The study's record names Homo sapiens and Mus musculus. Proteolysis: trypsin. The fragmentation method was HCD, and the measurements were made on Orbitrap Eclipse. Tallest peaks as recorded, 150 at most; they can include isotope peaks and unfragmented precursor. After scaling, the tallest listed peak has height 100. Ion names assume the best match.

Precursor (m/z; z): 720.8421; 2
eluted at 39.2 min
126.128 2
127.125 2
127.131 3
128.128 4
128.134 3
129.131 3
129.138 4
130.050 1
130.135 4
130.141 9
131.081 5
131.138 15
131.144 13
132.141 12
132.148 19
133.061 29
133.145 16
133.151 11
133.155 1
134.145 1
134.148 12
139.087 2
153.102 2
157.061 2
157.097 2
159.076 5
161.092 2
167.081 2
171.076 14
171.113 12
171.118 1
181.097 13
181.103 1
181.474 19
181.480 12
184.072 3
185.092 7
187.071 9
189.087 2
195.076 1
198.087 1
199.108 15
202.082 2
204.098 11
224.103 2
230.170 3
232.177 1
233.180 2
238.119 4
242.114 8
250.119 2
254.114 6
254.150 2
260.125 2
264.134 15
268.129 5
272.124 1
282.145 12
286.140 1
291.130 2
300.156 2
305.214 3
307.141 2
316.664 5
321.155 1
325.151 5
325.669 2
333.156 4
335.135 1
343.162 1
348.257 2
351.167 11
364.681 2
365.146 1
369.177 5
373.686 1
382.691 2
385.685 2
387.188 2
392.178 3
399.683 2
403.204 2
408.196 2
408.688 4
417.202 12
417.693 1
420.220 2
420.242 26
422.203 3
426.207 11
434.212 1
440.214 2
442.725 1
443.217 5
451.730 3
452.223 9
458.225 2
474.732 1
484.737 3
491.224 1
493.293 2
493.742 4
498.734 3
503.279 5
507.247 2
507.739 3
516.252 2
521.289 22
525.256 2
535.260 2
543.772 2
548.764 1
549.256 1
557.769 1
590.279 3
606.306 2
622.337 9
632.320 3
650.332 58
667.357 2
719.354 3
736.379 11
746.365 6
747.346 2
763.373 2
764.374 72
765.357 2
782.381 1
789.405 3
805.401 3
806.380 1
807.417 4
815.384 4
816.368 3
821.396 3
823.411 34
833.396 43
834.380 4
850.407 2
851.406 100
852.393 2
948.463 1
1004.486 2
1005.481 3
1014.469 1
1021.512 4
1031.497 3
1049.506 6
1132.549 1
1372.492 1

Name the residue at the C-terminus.
Residue: asparagine (N).

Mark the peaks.
204.098 (y2 +AN), 291.130 (y3 +S), 392.178 (y4 +T), 590.279 (y6 +PT), 420.242 (b1 +[TMTpro]-D), 521.289 (b2 +T), 650.332 (b3 +E), 764.374 (b4 +N), 851.406 (b5 +S), 948.463 (b6 +P), 1049.506 (b7 +T), 187.071 (y2-NH3), 503.279 (b2-H2O), 632.320 (b3-H2O), 746.365 (b4-H2O), 747.346 (b4-NH3), 833.396 (b5-H2O), 834.380 (b5-NH3), 1031.497 (b7-H2O), 1132.549 (b8-H2O), 493.293 (a2), 622.337 (a3), 736.379 (a4), 823.411 (a5), 1021.512 (a7), 131.081 (internal SA-CO), 157.097 (internal SP-CO), 159.076 (internal SA), 161.092 (internal TS-CO), 167.081 (internal SP-H2O), 171.076 (internal TS-H2O), 171.113 (internal PT-CO), 181.097 (internal PT-H2O), 184.072 (internal NS-H2O), 185.092 (internal SP), 189.087 (internal TS), 199.108 (internal PT), 202.082 (internal NS), 242.114 (internal TSA-H2O), 260.125 (internal TSA), 268.129 (internal SPT-H2O), 282.145 (internal PTT-H2O), 286.140 (internal SPT), 300.156 (internal PTT), 387.188 (internal SPTT), 458.225 (internal PTTSA), 305.214 (tag ion), 126.128 (reporter ion), 127.125 (reporter ion), 127.131 (reporter ion), 128.128 (reporter ion), 128.134 (reporter ion), 129.131 (reporter ion), 129.138 (reporter ion), 130.135 (reporter ion), 130.141 (reporter ion), 131.138 (reporter ion), 131.144 (reporter ion), 132.141 (reporter ion), 132.148 (reporter ion), 133.145 (reporter ion), 133.151 (reporter ion), 133.155 (reporter ion), 134.145 (reporter ion), 134.148 (reporter ion)

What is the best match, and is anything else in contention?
{"[TMTpro]-DTENSPTTSAN": "99%"}